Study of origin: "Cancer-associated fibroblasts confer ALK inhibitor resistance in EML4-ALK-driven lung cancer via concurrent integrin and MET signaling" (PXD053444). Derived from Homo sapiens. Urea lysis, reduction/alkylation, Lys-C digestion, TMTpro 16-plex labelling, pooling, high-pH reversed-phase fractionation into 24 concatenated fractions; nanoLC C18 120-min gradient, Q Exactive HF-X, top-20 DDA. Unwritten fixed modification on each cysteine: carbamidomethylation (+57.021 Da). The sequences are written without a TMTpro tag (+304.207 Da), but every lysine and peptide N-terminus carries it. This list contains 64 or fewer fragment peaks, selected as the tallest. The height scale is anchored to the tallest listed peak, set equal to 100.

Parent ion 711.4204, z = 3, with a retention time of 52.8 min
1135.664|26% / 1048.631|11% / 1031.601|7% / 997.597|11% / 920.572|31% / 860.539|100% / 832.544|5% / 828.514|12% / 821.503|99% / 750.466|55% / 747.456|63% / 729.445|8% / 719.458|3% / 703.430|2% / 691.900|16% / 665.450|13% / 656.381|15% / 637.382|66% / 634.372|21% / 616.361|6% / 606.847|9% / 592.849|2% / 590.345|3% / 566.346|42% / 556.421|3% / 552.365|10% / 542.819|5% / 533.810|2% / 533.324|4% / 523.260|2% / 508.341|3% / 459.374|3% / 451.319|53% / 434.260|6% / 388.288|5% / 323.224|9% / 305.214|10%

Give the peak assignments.
y1 451.319, y2 566.346, y3 637.382, y4 750.466, y5 821.503, y6 920.572, y7 1048.631, y8 1135.664, b1 434.260, b2 533.324, b3 634.372, b4 747.456, b5 860.539, b6 997.597, b7++ 542.819, b8++ 606.847, b9++ 656.381, b10++ 691.900, y7-NH3 1031.601, b3-H2O 616.361, b4-H2O 729.445, b7-H2O++ 533.810, a4 719.458, a5 832.544, tag ion 305.214

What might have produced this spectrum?
1. EVTLIHSQVALADK [good, 90%]

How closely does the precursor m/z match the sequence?
The deviation from the calculated m/z of 711.4239 is -4.9 ppm.

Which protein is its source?
Ferroptosis suppressor protein 1 (AIFM2, Q9BRQ8), residues 169 to 182.